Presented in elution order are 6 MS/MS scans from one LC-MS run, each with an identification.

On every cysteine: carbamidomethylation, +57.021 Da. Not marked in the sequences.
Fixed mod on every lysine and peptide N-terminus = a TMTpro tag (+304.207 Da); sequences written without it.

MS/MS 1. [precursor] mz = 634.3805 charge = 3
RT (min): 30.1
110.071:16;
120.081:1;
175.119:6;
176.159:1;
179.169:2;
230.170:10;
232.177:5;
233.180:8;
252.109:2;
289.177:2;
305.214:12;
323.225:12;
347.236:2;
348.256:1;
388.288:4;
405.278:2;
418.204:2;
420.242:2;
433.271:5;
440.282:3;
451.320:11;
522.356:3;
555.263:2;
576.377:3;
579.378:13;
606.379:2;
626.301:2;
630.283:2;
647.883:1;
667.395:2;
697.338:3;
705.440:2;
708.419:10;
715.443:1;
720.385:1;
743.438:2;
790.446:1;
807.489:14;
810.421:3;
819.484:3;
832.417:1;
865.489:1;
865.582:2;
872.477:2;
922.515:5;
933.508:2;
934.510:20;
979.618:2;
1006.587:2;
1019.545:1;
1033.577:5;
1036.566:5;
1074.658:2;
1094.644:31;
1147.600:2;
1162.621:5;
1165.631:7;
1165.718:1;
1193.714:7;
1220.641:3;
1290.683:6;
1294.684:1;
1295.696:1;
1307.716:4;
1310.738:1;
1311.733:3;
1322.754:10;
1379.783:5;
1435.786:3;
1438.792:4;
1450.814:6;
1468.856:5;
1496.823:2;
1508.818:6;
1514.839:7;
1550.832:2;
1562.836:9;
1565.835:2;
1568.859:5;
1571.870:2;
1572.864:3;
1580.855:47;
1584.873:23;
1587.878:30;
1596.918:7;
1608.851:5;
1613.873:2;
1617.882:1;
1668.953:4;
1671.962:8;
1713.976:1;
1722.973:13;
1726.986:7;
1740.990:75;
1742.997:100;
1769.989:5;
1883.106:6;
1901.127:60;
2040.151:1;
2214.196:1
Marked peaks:
* 451.320 = y1 +K
* 522.356 = y2 +A
* 579.378 = y3 +G
* 708.419 = y4 +E
* 807.489 = y5 +V
* 922.515 = y6 +D
* 1036.566 = y7 +N
* 1468.856 = y8 +K
* 433.271 = b1 +Q
* 865.582 = b2 +K
* 979.618 = b3 +N
* 1094.644 = b4 +D
* 1193.714 = b5 +V
* 1322.754 = b6 +E
* 1379.783 = b7 +G
* 1450.814 = b8 +A
* 405.278 = a1
* 1165.718 = a5
* 1901.127 = p
* 305.214 = whole tag
Sequence: QKNDVEGAK, probability 99%
Molecular formula: C64[13C]21H144N16[15N]6O25
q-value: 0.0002
Precursor neutral mass: 1900.120 Da
Stretches of unproven order: none

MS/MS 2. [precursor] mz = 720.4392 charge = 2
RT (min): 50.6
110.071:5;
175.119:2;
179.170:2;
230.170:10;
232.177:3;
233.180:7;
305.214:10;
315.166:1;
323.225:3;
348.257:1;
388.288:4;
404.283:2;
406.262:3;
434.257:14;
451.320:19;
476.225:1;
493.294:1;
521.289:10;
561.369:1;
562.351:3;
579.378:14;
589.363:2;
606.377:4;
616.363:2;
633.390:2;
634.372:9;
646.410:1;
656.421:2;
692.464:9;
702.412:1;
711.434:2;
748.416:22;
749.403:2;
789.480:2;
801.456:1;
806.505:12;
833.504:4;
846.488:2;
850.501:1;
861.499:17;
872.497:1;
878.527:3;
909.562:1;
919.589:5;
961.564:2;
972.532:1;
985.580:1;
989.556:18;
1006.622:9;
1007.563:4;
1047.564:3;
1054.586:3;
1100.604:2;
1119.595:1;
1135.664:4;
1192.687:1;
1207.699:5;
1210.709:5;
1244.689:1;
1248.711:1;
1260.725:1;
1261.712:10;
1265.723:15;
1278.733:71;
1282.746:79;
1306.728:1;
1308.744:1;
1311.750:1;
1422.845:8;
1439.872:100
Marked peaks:
* 451.320 = y1 +K
* 579.378 = y2 +Q
* 692.464 = y3 +L
* 806.505 = y4 +N
* 919.589 = y5 +L
* 1006.622 = y6 +S
* 434.257 = b1 +E
* 521.289 = b2 +S
* 634.372 = b3 +L
* 748.416 = b4 +N
* 861.499 = b5 +L
* 989.556 = b6 +Q
* 561.369 = y2-H2O
* 562.351 = y2-NH3
* 789.480 = y4-NH3
* 616.363 = b3-H2O
* 972.532 = b6-NH3
* 406.262 = a1
* 493.294 = a2
* 606.377 = a3
* 833.504 = a5
* 961.564 = a6
* 711.434 = p-H2O++
* 1439.872 = p
* 315.166 = int. SLN
* 305.214 = whole tag
Sequence: ESLNLQK, probability 99%
Molecular formula: C51[13C]14H112N12[15N]4O19
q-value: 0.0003
Precursor neutral mass: 1438.864 Da
Stretches of unproven order: none

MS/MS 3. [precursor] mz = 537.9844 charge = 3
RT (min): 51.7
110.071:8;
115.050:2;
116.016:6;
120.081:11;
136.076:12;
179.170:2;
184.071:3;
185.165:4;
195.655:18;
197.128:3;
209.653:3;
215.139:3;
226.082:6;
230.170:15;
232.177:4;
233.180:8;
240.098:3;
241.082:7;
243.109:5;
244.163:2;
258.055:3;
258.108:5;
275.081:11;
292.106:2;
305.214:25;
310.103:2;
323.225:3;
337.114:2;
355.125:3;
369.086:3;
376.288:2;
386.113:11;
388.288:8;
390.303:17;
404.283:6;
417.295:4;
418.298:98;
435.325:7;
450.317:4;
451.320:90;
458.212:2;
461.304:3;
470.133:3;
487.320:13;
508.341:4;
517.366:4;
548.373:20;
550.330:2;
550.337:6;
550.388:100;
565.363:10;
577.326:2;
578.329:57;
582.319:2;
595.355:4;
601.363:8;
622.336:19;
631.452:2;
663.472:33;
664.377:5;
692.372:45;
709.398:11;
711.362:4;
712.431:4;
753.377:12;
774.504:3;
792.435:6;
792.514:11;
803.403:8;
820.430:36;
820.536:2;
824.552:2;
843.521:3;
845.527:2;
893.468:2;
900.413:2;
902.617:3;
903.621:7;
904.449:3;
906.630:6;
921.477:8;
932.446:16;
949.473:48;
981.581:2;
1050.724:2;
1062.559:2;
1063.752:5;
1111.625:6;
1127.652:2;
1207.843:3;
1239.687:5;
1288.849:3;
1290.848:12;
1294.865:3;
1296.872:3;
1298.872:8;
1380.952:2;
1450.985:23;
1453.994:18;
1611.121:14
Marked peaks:
* 451.320 = y1 +K
* 550.388 = y2 +V
* 663.472 = y3 +I
* 792.514 = y4 +E
* 418.298 = b1 +I
* 578.329 = b2 +C
* 692.372 = b3 +N
* 820.430 = b4 +Q
* 949.473 = b5 +E
* 1062.559 = b6 +I
* 774.504 = y4-H2O
* 803.403 = b4-NH3
* 932.446 = b5-NH3
* 390.303 = a1
* 550.337 = a2
* 664.377 = a3
* 792.435 = a4
* 921.477 = a5
* 240.098 = int. QE-H2O
* 243.109 = int. NQ
* 258.108 = int. QE
* 275.081 = int. CN
* 305.214 = whole tag
Sequence: ICNQEIVK, probability 99%
Molecular formula: C58[13C]14H124N14[15N]4O20S
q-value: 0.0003
Precursor neutral mass: 1610.931 Da
Stretches of unproven order: none

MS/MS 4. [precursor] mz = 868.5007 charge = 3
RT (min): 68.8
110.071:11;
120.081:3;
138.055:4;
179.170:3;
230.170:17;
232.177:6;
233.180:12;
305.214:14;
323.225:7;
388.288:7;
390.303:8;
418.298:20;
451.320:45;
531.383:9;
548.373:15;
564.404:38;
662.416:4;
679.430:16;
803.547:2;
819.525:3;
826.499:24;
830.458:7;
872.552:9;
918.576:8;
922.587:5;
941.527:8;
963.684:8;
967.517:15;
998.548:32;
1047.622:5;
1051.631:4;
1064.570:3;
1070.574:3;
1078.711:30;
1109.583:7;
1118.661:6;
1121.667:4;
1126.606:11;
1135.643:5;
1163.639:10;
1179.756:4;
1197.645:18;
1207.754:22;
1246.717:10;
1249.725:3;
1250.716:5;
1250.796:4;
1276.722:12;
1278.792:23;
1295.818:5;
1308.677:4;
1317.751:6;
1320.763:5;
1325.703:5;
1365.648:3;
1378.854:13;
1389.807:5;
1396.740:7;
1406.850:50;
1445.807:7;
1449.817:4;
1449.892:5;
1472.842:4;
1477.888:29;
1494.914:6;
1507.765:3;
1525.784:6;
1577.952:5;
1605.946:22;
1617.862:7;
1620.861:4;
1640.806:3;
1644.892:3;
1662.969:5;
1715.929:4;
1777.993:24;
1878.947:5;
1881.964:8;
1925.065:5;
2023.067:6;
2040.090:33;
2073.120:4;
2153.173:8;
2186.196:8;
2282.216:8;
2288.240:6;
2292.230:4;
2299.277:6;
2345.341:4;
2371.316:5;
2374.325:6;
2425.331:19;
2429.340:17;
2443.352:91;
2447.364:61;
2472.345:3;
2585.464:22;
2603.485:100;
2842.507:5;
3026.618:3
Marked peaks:
* 451.320 = y1 +K
* 564.404 = y2 +I
* 679.430 = y3 +D
* 826.499 = y4 +F
* 941.527 = y5 +D
* 998.548 = y6 +G
* 1126.606 = y7 +Q
* 1197.645 = y8 +A
* 1325.703 = y9 +Q
* 1396.740 = y10 +A
* 1525.784 = y11 +E
* 1640.806 = y12 +D
* 2073.120 = y13 +K
* 2186.196 = y14 +L
* 418.298 = b1 +I
* 531.383 = b2 +L
* 963.684 = b3 +K
* 1078.711 = b4 +D
* 1207.754 = b5 +E
* 1278.792 = b6 +A
* 1406.850 = b7 +Q
* 1477.888 = b8 +A
* 1605.946 = b9 +Q
* 1662.969 = b10 +G
* 1777.993 = b11 +D
* 1925.065 = b12 +F
* 2040.090 = b13 +D
* 2153.173 = b14 +I
* 1109.583 = y7-NH3
* 1308.677 = y9-NH3
* 1507.765 = y11-H2O
* 2023.067 = b13-NH3
* 390.303 = a1
* 1179.756 = a5
* 1250.796 = a6
* 1378.854 = a7
* 1449.892 = a8
* 1577.952 = a9
* 2603.485 = p
* 120.081 = imm(F)
* 305.214 = whole tag
Sequence: ILKDEAQAQGDFDIK, probability 99%
Molecular formula: C98[13C]21H194N22[15N]6O35
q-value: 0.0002
Precursor neutral mass: 2602.480 Da
Stretches of unproven order: none

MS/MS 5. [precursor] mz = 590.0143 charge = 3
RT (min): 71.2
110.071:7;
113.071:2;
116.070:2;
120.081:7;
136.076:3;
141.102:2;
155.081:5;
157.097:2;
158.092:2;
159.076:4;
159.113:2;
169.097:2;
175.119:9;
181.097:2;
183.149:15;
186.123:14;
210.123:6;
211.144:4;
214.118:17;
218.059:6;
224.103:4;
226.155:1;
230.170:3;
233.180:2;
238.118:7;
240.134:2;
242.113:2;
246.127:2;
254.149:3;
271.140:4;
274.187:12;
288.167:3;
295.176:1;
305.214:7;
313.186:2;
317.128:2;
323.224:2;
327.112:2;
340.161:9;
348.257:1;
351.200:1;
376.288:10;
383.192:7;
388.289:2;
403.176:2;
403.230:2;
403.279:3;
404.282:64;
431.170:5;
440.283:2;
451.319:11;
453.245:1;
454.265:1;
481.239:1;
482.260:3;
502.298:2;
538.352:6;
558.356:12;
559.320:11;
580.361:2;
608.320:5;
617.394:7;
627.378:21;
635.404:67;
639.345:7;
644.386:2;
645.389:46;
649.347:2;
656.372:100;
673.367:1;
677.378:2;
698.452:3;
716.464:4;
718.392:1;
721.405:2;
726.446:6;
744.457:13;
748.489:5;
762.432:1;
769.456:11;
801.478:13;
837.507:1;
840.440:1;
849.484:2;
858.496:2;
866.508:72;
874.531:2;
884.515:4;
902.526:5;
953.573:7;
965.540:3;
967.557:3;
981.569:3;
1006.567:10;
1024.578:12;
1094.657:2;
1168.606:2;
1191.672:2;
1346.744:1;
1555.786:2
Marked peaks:
* 175.119 = y1 +R
* 274.187 = y2 +V
* 403.230 = y3 +E
* 502.298 = y4 +V
* 559.320 = y5 +G
* 656.372 = y6 +P
* 769.456 = y7 +L
* 866.508 = y8 +P
* 967.557 = y9 +T
* 1024.578 = y10 +G
* 404.282 = b1 +V
* 558.356 = b3 +PG
* 645.389 = b4 +S
* 744.457 = b5 +V
* 801.478 = b6 +G
* 902.526 = b7 +T
* 158.092 = y1-NH3
* 639.345 = y6-NH3
* 849.484 = y8-NH3
* 1006.567 = y10-H2O
* 1346.744 = y14-H2O
* 627.378 = b4-H2O
* 726.446 = b5-H2O
* 884.515 = b7-H2O
* 981.569 = b8-H2O
* 1094.657 = b9-H2O
* 376.288 = a1
* 617.394 = a4
* 716.464 = a5
* 874.531 = a7
* 155.081 = int. PG
* 157.097 = int. VG
* 159.076 = int. GT
* 183.149 = int. PL-CO
* 211.144 = int. PL
* 224.103 = int. PGS-H2O
* 242.113 = int. PGS
* 254.149 = int. PGV
* 383.192 = int. PGVE
* 482.260 = int. PGVEV
* 305.214 = whole tag
Sequence: VPGSVGTPLPGVEVR, probability 99%
Molecular formula: C73[13C]7H135N19[15N]2O23
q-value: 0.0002
Precursor neutral mass: 1767.021 Da
Stretches of unproven order: P2-G3

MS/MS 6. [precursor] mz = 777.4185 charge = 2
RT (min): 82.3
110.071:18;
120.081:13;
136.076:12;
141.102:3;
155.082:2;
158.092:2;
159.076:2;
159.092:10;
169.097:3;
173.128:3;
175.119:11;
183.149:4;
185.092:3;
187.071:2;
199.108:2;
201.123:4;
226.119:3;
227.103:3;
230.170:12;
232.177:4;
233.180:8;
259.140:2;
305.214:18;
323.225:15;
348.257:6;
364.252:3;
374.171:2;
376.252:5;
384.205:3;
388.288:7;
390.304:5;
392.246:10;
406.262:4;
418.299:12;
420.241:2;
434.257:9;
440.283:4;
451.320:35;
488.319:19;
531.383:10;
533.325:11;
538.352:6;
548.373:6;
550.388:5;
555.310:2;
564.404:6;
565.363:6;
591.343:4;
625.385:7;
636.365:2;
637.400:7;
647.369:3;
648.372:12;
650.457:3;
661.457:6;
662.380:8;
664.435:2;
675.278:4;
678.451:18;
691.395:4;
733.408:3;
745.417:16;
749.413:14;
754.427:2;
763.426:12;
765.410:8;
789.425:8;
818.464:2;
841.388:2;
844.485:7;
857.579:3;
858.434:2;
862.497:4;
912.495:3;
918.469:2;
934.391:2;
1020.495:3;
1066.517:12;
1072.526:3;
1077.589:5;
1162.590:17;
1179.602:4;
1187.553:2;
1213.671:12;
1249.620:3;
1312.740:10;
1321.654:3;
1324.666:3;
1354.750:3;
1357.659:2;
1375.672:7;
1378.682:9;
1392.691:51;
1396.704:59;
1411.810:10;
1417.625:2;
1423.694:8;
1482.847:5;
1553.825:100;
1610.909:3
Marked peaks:
* 175.119 = y1 +R
* 488.319 = y4 +IVT
* 789.425 = y6 +WD
* 918.469 = y7 +E
* 1162.590 = y9 +PF
* 392.246 = b1 +S
* 636.365 = b3 +PF
* 765.410 = b4 +E
* 1066.517 = b6 +WD
* 1179.602 = b7 +I
* 158.092 = y1-NH3
* 259.140 = y2-NH3
* 364.252 = a1
* 1553.825 = p
* 120.081 = imm(F)
* 159.092 = imm(W)
* 305.214 = whole tag
Sequence: SPFEWDIVTR, probability 90%
Molecular formula: C66[13C]7H109N15[15N]2O20
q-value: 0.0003
Precursor neutral mass: 1552.822 Da
Stretches of unproven order: P2-F3, W5-D6, V8-T9

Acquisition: The sample was obtained from Rattus norvegicus. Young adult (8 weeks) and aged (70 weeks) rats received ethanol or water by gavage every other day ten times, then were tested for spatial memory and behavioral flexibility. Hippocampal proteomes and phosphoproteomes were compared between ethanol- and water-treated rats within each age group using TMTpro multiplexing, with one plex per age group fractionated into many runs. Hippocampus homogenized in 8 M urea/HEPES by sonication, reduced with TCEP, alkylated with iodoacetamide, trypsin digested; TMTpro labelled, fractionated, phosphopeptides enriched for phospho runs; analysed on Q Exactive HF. Sample details: material: hippocampus; time: aged (70 weeks old at start); tmt mix: ethanol gavage and water gavage rats; fraction: 17. Enzyme: trypsin. Acquired on Q Exactive HF.